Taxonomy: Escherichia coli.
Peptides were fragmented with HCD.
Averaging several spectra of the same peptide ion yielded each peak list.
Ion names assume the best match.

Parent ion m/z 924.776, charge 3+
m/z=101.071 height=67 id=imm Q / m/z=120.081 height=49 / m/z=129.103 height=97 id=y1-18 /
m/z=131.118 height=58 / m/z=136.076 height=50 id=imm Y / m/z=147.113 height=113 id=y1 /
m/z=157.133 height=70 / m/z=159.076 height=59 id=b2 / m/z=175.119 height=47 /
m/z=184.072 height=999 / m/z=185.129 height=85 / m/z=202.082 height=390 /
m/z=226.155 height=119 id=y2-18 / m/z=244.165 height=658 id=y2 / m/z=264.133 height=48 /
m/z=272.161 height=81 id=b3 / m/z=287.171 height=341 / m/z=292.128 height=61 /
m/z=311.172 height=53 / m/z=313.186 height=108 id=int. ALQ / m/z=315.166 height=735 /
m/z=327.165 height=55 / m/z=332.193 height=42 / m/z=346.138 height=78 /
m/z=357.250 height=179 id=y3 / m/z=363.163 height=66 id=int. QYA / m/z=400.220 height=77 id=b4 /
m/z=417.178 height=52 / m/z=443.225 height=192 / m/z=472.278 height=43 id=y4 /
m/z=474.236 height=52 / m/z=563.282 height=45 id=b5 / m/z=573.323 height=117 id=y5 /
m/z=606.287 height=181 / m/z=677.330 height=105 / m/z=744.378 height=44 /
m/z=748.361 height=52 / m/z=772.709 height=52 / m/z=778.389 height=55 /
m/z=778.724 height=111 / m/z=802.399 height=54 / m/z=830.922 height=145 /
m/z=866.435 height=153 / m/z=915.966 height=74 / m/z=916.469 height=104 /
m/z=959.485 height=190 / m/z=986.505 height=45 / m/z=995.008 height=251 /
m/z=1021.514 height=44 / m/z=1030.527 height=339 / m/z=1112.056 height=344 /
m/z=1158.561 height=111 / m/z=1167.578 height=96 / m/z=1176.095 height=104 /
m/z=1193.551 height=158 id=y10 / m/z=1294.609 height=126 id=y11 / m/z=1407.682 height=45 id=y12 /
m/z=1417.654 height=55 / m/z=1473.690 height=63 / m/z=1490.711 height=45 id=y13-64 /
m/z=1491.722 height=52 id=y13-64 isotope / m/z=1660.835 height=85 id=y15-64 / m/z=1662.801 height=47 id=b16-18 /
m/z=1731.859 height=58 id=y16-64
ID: SALQYAAS[Malonyl]VAGLM[Oxidation]ITTEC[Carbamidomethyl]MVTDLPK
How sure: confident
Mods: malonylation on S8, oxidation on M13 and carbamidomethylation on C18
Backbone bonds with an ion: 12 of 24
Protein match: Chaperonin GroEL (groEL, P0A6F5)
Residues: 502-526
Order taken from the database: S1-A2, A6-M13, T16-V20